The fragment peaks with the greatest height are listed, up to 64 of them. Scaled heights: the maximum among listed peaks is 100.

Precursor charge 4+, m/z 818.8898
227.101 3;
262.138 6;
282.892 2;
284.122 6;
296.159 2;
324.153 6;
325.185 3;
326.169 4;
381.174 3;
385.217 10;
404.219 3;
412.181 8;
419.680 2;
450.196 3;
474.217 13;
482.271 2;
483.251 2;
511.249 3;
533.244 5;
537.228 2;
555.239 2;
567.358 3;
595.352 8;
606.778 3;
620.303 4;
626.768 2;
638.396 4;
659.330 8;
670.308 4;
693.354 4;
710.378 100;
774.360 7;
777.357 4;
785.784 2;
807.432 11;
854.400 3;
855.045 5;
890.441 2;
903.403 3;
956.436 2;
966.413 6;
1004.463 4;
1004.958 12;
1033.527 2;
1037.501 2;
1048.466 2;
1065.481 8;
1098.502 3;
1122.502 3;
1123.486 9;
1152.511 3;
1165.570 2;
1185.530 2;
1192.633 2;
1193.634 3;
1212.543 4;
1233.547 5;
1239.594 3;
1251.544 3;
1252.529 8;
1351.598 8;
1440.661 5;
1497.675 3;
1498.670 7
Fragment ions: 262.138 [y2 +DK]; 474.217 [y4 +PD]; 659.330 [y6 +GK]; 774.360 [y7 +N[Deamidated]]; 903.403 [y8 +E]; 1123.486 [y10 +GY]; 1252.529 [y11 +E]; 626.768 [y11^2+]; 1351.598 [y12 +V]; 1498.670 [y13 +F]; 533.244 [y14^3+ +V]; 956.436 [y17^2+ +GEQ]; 1004.958 [y18^2+ +P]; 670.308 [y18^3+]; 1048.466 [y19^2+ +S]; 1233.547 [y23^2+]; 855.045 [y24^3+ +P]; 385.217 [b3 +RVE]; 482.271 [b4 +P]; 595.352 [b5 +L]; 710.378 [b6 +D]; 807.432 [b7 +P]; 404.219 [b7^2+]; 1033.527 [b9 +PE]; 1004.463 [b28^3+]; 854.400 [y15-H2O^2+]; 693.354 [b6-NH3]; 1497.675 [b28-NH3^2+]; 567.358 [a5]; 227.101 [EP internal]; 284.122 [PEG internal]; 324.153 [PPE internal]; 326.169 [VEP internal]; 381.174 [PPEG internal]; 412.181 [PGEQ internal]; 511.249 [PGEQV internal]; 555.239 [PPEGSS internal]
Best hit: RVEPLDPPEGSSPGEQVFVEGYEN[Deamidated]GKPDDK
Posterior probability: 98%
Modified residues: deamidation on N24 | Molecular formula: C142H214N36O53 | Monoisotopic mass: 3271.5157 Da | Precursor error: +4.4 ppm | Share of listed intensity explained: 78% | Backbone bonds with an ion: 19 of 29 | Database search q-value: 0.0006 | Protein: Tyrosine--tRNA ligase (YARS1, A0A671U9R7) | Protein positions: 479-508 | Taxon: Sparus aurata | Order not shown by the fragments: R1-E3, P8-E9, G10-S11, G14-Q16, G21-Y22, G25-K26, P27-D28, D29-K30

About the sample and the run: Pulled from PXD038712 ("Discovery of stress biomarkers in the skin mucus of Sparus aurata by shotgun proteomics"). Derived from Sparus aurata. Sample details: material: skin mucus; treatment: hypoxia. Proteins were subjected to digestion with trypsin. The instrument was Q Exactive.